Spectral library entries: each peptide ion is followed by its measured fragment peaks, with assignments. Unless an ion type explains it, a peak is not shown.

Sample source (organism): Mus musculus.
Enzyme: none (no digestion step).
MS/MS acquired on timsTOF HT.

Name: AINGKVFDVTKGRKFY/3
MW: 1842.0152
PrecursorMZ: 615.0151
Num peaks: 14
399.235 15 internal NGKV
499.793 22 y8^2
553.642 72 y14^3
553.975 84 y14^3 isotope
583.351 19 b6
591.334 14 y15^3
670.364 20 y5
680.375 37 y11^2
744.424 22 y12^2
772.934 43 y13^2
821.440 25 y14-NH3^2
829.959 100 y14^2
845.456 15 b8
899.510 13 y7
Est. probability: 99%

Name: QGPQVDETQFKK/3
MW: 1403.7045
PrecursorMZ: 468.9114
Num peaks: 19
390.715 52 y6^2
393.190 34 b4-H2O
394.174 43 b4-NH3
422.276 55 y3
448.231 25 y7^2
488.752 22 y8-H2O^2
497.768 46 y8^2
550.340 23 y4
553.285 96 y9-NH3^2
553.782 100 y9-NH3^2 isotope
561.792 22 y9^2
608.273 21 b6-NH3
610.321 73 y10^2
638.834 43 y11^2
651.384 82 y5
736.326 49 b7-H2O
780.426 64 y6
895.458 37 y7
896.466 41 y7 isotope
Est. probability: 99%

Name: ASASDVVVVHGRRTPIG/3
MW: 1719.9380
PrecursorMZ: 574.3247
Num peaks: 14
274.105 8 internal ASD
496.791 7 y9^2
546.328 14 y10^2
595.861 26 y11^2
645.394 51 y12^2
702.905 20 y13^2
703.414 26 y13^2 isotope
737.917 7 y14-NH3^2
746.424 100 y14^2
773.431 5 y15-NH3^2
781.943 50 y15^2
782.448 61 y15^2 isotope
816.448 6 y16-H2O^2
825.458 17 y16^2
Est. probability: 99%

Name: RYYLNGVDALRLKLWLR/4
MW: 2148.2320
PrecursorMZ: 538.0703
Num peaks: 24
384.199 3 b6^2
455.243 8 a3
461.627 4 y11^3
474.288 13 y3
483.237 42 b3
533.569 6 parent-H2O^4
533.813 10 parent-NH3^4
534.062 10 parent-NH3^4 isotope
568.329 9 a4
576.382 3 y9-NH3^2
584.891 24 y9^2
587.362 7 y4
596.320 38 b4
633.886 4 y10-NH3^2
642.404 100 y10^2
682.374 4 a5
691.941 12 y11^2
710.363 8 b5
720.450 51 y12^2
739.396 3 a6
767.384 34 b6
768.962 7 y13-NH3^2
773.440 5 b13-NH3^2
777.470 13 y13^2
Est. probability: 99%